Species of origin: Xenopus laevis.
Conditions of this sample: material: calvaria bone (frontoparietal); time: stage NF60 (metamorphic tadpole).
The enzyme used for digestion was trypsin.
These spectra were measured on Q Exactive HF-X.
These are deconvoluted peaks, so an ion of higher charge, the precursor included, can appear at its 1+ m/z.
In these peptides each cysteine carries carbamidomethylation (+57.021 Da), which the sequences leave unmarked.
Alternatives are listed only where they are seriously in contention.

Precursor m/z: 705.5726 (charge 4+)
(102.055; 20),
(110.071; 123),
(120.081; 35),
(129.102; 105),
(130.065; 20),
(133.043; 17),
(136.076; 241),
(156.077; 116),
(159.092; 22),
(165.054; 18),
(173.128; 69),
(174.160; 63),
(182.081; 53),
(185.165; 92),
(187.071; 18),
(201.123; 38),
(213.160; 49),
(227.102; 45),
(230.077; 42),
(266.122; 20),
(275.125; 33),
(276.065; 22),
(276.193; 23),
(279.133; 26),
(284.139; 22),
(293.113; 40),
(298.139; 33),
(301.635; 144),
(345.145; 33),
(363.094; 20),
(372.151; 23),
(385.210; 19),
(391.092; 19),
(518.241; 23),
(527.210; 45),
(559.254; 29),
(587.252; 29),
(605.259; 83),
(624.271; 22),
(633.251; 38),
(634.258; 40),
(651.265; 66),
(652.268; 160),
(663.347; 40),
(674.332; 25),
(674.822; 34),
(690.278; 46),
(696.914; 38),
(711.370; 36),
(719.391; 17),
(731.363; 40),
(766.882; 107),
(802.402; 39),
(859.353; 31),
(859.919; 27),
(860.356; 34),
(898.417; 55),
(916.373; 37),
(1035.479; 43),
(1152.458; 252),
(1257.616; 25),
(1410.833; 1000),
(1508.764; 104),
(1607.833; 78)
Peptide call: IVDCDSPEANDAALEALHYINTNHH
Confidence: 0.90
Modified residues: only the fixed ones | Chemical formula: C119H179N35O43S | Mass error: -0.1 ppm | Matched intensity: 30% | Bonds covered: 11 of 24 | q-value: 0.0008 | Measured neutral mass: 2818.261 Da | Cleavage: one end was not made by the enzyme | Stretches of unproven order: I1-V2, D3-S6, P7-E8, A9-N10, E15-L17, Y19-H24
Fragment annotation: 102.055 = imm(E); 110.071 = imm(H); 133.043 = imm(C(cam)); 136.076 = imm(Y); 156.077 = y(1)+; 185.165 = a(2)+; 213.160 = b(2)+; 275.125 = y(2)-H2O+; 298.139 = internal PEA; 363.094 = internal CDS; 372.151 = internal ANDA; 385.210 = internal AALE; 391.092 = internal DCD; 518.241 = y(8)++; 527.210 = internal PEAND; 674.822 = y(11)++; 690.278 = b(6)+; 731.363 = y(12)++; 766.882 = y(13)++; 802.402 = y(14)++; 859.919 = y(15)++; 898.417 = y(7)+; 916.373 = b(8)+; 1035.479 = y(8)+